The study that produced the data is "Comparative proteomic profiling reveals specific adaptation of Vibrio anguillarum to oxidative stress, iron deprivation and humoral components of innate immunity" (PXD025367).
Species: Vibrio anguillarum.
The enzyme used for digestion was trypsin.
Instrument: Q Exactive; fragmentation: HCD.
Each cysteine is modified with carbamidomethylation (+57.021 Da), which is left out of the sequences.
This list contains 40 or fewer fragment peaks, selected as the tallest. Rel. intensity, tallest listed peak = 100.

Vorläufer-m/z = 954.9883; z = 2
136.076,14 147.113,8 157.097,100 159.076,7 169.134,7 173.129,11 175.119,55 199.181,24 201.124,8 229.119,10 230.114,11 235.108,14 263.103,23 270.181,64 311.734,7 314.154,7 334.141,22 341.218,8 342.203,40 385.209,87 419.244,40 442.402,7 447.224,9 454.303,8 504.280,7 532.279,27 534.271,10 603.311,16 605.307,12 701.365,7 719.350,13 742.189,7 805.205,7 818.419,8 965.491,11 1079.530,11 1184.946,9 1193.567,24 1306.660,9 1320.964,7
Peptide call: [+43.0058]-LIDFALNNFVNADLMR
Confidence in the match: strong, 90%
PTMs: carbamylation on the N-terminus | Calculated monoisotopic mass: 1907.9564 Da | Precursor error: +3.0 ppm | Cleavages seen: 14 of 15 | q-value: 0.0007 | Source protein: Glucose-1-phosphate adenylyltransferase (glgC, A0AAW4B7B9) | Protein's organism: Vibrio anguillarum | Precursor neutral mass: 1907.962 Da | Residues whose order the peaks leave open: L14-M15
Marked peaks:
  157.10 b1
  385.21 b3
  270.18 b2
  175.12 y1
  419.24 y3
  532.28 b4
  1193.57 y10
  263.10 internal DF
  334.14 internal DFA
  603.31 b5
  235.11 internal DF-CO
  719.35 y6
  605.31 y5
  965.49 y8
  1079.53 y9
  229.12 internal ID
  534.27 y4
  1306.66 y11
  447.22 internal IDFA
  818.42 y7
  201.12 internal ID-CO
  504.28 a4